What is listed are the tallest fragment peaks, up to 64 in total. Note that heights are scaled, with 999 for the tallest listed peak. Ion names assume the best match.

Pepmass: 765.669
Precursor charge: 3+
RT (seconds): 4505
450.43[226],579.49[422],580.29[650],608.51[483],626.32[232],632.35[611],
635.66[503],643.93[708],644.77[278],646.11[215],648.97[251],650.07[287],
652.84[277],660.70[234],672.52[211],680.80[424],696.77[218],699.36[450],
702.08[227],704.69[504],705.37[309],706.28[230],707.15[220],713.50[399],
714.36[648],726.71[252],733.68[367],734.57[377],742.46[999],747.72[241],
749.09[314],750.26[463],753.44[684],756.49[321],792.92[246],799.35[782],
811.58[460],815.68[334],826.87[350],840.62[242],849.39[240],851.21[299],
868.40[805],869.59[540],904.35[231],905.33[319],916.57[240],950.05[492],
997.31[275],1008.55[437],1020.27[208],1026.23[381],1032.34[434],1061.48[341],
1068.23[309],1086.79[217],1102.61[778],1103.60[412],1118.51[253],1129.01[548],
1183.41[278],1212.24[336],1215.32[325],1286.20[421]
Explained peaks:
  579.49 y5
  632.35 b13++
  643.93 y12++
  672.52 y13++
  742.46 b15++
  811.58 y7
  868.40 y8
  869.59 y8 isotope
  1008.55 b10
  1032.34 b20++
  1118.51 y10
Sequence: TLHPDNMAAGPASYGMTDTMGR picked at isotope +1
How sure: very likely, 85%
Molecular formula: C94H148N28O33S3
Intensity explained: 24%
Backbone bonds with an ion: 8 of 21
Source protein: GGGtGRT protein (CPZ25_016665, A0A4V1GMD3)
Residues: 265-286

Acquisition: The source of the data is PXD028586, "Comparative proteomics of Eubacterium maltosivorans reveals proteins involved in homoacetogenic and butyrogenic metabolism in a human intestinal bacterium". This one is from Eubacterium maltosivorans. Eubacterium maltosivorans, a human intestinal acetogen, was grown on lactate plus acetate, on H2/CO2, or on glucose to find proteins involved in lactate use and in the Wood-Ljungdahl pathway. Cell proteomes from each growth condition (three biological replicates each) were compared. Recorded for this sample: material: cells; time: late exponential phase. Digested with trypsin. For these measurements the instrument was LTQ Orbitrap and fragmentation was done by CID. Fragment m/z values are accurate only to about 0.5.